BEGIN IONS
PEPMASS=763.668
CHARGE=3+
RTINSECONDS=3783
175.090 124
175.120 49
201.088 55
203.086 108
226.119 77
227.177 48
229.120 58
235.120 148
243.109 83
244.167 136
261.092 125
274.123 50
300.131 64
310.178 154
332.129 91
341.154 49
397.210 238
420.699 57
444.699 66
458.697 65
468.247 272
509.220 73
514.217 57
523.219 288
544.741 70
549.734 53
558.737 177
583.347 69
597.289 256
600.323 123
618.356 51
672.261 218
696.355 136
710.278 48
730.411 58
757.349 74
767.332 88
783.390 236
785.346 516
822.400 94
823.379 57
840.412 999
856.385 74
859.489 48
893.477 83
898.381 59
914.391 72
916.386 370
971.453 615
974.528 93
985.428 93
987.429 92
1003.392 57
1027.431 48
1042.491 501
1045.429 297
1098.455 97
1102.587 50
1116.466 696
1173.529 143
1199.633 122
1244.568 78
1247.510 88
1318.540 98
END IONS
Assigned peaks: 175.090 int(AM-CO) | 201.088 int(EA) | 203.086 int(AM) | 229.120 int(DL) | 261.092 int(ME) | 274.123 int(AMA) | 310.178 y2 | 332.129 int(MEA) | 397.210 y3 | 458.697 b9^2 | 468.247 y4 | 514.217 b10-H2O^2 | 523.219 b10^2 | 549.734 b11-H2O^2 | 558.737 b11^2 | 597.289 y5 | 672.261 b7 | 696.355 y6 | 757.349 a8 | 767.332 b8-H2O | 783.390 y7 | 785.346 b8 | 822.400 y8-H2O | 823.379 y8-NH3 | 840.412 y8 | 898.381 b9-H2O | 916.386 b9 | 971.453 y9 | 1042.491 y10 | 1045.429 b10 | 1098.455 b11-H2O | 1116.466 b11 | 1173.529 y11 | 1244.568 y12 | 1247.510 b12 | 1318.540 b13
Peptide call: GSSHSTDLMEAMAMGSVEASYK, 99%
Mods: none | Matched intensity: 78% | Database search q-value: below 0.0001 | From protein: Pyruvate kinase (PKM, A0A6J2BA97) | Position in protein: 401-422 | Species: Zalophus californianus | Residues whose order the peaks leave open: G1-D7, Y21-K22

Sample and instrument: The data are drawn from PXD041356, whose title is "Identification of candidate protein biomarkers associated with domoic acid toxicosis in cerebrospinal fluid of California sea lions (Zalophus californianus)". Sample from Zalophus californianus. Proteomics of cerebrospinal fluid from stranded California sea lions to find candidate biomarkers of domoic acid toxicosis. Animals were grouped as acute toxicosis (n=8), chronic toxicosis (n=19) or no toxicosis (n=13), with 40 post-mortem CSF samples analysed label-free. Sample conditions: material: cerebrospinal fluid; setting: stranded animals in rehabilitation, collected post-mortem. Digest: trypsin. Instrument for these spectra: Orbitrap Fusion Lumos.